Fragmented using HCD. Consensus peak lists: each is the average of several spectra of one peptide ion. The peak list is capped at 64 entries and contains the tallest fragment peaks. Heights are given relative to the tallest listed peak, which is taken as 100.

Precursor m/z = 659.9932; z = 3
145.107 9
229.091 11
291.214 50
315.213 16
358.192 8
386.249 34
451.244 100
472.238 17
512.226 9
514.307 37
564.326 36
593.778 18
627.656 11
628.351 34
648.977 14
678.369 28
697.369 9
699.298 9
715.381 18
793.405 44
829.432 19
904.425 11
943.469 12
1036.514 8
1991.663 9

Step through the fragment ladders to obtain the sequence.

Precursor (3+) at m/z 659.9932: neutral mass 1976.958 Da.

y series | from C-terminus | start H2O + H+ (19.018):
y1 291.214: +272.196 = K(+144.10)
y? 451.244: +160.030 = a gap consistent with C + G
y? 564.326: +113.082 = L/I
y? 678.369: +114.043 = N
Between the last y ion and the whole peptide (MH+): 1299.60 = a stretch that the mass alone does not identify

In the b series, reading runs from the N-terminus and begins at a proton (1.007):
b2 315.213: +314.206 = a gap consistent with A + V, or G + L/I, after taking off the terminal +144.10
b3 386.249: +71.036 = A
b4 514.307: +128.058 = Q
b5 628.351: +114.044 = N
b6 715.381: +87.030 = S
b8 943.469: +228.088 = a gap consistent with M + P, or N + N

Between the cleavages of b 943.469 and y 678.369, by the precursor mass: 357.13 = a stretch that the mass alone does not identify

Combined: [314.206 Da]AQNS[228.088 Da][357.13 Da]NL[160.030 Da]K(itraq4). These steps give only the mass of each gap. L stands for leucine or isoleucine, which have the same mass.

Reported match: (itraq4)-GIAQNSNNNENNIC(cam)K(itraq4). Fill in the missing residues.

(itraq4)-GI accounts for the 314.206 gap (calc. 314.208).
NN accounts for the 228.088 gap (calc. 228.086).
NEN accounts for the 357.13 gap (calc. 357.128).
C(cam) accounts for the 160.030 gap (calc. 160.031).
The whole peptide comes to 1976.958 Da, against 1976.958 measured.

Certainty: 99%
Fragment matches: 291.214 is y(1), 451.244 is y(2), 564.326 is y(3), 678.369 is y(4), 315.213 is b(2), 386.249 is b(3), 514.307 is b(4), 628.351 is b(5), 715.381 is b(6), 943.469 is b(8), 904.425 is y(6)-NH3, 697.369 is b(6)-H2O, 229.091 is int(NN), 145.107 is whole tag